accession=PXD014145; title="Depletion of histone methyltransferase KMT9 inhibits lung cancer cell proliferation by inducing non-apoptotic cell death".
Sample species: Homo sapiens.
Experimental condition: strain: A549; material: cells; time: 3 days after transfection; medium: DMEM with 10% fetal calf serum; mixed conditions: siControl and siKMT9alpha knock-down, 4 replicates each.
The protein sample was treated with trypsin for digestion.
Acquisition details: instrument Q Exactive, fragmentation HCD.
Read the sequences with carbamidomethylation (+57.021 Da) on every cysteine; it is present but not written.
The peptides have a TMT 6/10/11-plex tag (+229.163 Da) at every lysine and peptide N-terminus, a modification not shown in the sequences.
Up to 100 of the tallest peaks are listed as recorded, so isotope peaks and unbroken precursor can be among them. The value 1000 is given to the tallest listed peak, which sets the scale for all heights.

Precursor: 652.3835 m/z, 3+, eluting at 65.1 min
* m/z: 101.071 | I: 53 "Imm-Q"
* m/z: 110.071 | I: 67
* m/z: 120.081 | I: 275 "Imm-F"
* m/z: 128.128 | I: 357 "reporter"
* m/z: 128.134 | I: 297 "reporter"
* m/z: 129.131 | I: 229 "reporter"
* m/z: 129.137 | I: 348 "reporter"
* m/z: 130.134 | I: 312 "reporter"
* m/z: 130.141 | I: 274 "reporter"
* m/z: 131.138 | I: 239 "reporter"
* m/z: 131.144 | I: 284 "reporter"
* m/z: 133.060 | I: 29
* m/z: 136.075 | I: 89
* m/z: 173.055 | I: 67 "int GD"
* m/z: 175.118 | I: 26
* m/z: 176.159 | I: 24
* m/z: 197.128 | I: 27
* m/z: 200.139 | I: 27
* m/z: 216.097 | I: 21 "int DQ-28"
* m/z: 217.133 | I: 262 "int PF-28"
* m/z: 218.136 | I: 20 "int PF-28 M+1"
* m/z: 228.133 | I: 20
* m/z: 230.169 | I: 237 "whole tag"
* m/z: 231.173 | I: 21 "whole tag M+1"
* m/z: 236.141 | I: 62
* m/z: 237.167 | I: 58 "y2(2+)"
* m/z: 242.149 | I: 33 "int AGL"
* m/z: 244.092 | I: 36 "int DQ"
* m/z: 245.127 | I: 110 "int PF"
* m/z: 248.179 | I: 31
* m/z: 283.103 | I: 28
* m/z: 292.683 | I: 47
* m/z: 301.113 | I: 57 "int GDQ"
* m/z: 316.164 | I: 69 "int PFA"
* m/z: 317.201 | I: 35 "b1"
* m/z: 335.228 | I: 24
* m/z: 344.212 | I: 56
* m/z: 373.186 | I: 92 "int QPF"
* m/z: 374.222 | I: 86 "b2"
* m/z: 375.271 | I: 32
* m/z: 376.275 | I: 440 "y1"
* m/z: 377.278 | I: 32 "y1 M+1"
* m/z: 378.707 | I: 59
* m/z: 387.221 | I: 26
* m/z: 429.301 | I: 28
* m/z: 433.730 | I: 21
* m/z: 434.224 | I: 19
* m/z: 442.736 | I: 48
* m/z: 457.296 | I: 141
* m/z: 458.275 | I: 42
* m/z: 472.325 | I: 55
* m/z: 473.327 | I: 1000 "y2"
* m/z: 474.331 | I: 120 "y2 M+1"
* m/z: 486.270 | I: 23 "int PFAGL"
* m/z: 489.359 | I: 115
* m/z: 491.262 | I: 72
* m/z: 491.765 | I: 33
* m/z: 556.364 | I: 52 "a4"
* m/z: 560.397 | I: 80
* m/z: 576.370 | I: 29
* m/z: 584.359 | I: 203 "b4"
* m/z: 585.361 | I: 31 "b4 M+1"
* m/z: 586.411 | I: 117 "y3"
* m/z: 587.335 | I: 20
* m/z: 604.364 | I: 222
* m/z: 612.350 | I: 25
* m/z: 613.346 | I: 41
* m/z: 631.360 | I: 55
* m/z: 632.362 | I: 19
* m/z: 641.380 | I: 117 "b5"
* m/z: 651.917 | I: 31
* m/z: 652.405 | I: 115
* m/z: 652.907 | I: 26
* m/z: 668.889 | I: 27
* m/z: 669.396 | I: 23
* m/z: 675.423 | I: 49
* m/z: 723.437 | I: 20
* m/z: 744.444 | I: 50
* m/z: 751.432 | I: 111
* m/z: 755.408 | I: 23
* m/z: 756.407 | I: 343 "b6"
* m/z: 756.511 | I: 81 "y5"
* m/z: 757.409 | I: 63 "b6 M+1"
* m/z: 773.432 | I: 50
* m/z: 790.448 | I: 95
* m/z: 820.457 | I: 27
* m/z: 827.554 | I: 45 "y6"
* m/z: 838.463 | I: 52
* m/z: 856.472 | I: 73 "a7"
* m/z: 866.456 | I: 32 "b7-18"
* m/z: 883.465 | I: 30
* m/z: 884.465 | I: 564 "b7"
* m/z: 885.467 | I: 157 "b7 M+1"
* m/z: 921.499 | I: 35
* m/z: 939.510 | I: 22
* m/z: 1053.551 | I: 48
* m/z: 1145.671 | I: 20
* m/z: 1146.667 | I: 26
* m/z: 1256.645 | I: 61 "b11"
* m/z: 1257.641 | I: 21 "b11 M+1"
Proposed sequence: SGPLGDQPFAGLLPK (confidence 0.99)
Elemental formula: C85[13C]8H149N19[15N]2O24
Bonds covered: 12 of 14
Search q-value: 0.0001
Source protein: Mitochondrial mRNA pseudouridine synthase RPUSD3 (RPUSD3, Q6P087)
Observed mass: 1954.129 Da
Order not shown by the fragments: P3-L4, P8-F9